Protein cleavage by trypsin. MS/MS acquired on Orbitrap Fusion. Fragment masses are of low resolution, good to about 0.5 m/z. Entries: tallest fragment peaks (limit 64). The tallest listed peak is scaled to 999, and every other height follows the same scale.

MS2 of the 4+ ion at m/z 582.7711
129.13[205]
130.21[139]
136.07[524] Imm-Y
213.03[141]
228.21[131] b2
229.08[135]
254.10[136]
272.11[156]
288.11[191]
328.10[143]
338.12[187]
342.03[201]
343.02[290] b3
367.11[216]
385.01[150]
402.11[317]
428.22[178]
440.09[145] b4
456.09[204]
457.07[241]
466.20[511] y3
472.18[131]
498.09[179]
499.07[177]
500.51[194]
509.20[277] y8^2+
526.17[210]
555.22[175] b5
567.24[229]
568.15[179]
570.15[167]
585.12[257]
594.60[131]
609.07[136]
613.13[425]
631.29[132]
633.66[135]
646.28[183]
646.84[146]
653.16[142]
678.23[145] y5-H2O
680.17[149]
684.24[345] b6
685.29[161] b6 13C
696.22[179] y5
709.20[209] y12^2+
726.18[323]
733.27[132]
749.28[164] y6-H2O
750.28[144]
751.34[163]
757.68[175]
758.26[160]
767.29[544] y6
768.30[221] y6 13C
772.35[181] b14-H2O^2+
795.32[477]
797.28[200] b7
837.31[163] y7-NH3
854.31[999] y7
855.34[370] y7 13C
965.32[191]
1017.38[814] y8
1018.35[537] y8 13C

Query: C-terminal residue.
K, that is, lysine.

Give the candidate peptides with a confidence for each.
* VKDPDELNGDDIYSADDYRK (confidence 99%)

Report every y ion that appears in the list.
y3, y5, y6, y7, y8 and y12.